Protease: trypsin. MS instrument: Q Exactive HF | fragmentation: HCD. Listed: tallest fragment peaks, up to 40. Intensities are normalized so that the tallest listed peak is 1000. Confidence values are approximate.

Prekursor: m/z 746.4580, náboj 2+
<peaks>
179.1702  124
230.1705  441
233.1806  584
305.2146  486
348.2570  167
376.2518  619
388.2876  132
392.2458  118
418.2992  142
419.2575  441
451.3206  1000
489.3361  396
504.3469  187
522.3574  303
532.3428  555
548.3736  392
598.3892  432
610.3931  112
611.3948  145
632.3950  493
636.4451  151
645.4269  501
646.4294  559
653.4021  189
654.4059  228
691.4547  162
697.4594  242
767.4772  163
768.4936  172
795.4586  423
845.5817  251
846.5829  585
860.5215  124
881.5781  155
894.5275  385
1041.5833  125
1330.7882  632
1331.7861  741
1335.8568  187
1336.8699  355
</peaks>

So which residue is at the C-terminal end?
Lysine (K).

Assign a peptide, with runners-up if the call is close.
1) (tmtpro)-ALE(me)YVFK(tmtpro) - 0.90

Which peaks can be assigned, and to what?
451.32: y1
598.39: y2
697.46: y3
860.52: y4
376.25: b1
489.34: b2
632.40: b3
795.46: b4
894.53: b5
348.26: a1
305.21: cleaved tag